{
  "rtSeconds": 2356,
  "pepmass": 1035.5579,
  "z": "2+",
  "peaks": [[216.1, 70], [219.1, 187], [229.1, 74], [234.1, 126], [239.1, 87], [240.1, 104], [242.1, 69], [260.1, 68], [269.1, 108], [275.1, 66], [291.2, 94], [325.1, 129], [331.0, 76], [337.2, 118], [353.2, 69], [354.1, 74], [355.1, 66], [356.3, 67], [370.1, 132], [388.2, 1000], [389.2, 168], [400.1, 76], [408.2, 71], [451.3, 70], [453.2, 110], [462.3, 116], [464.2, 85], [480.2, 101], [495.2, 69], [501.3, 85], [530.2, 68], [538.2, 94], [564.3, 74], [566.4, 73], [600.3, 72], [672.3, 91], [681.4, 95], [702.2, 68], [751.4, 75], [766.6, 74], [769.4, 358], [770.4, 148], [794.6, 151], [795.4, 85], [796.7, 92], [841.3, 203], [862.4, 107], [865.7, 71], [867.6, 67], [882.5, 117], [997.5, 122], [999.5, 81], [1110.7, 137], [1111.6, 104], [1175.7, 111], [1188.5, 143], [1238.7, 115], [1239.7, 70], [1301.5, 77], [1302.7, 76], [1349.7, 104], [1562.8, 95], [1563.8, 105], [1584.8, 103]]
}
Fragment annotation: y2 +SK = 234.1; y3 +G = 291.2; y4 +P = 388.2; y5 +L = 501.3; y7 +GN = 672.3; y8 +P = 769.4; y9 +L = 882.5; y10 +D = 997.5; y11 +L = 1110.7; y12 +K = 1238.7; y15 +PVQ = 1562.8; b2 +AF = 219.1; b11 = 1188.5; y2-H2O = 216.1; y8-H2O = 751.4; y13-NH3 = 1349.7; a5 = 480.2; y8+i = 770.4; y11+i = 1111.6; y12+i = 1239.7; y15+i = 1563.8
What it could be:
  AFMGTPVQKLDLPGNLPGSK (99%)
Modifications: none; Organism: Homo sapiens; Stretches of unproven order: A1-F2, M3-T5, P6-Q8, G14-N15, S19-K20

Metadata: The specimen is from Homo sapiens. Sample details: strain: HEK293A; material: cells; genotype: co-transfected NTD-RRP1B and CTD-PP1g split TurboID; treatment: biotin labeling; time: 4 h biotin labeling; extract: streptavidin affinity purification, on-bead digestion. Digestion protease: trypsin. Acquisition details: instrument LTQ Orbitrap, fragmentation HCD. MS2 resolution: low (0.5 m/z tolerance).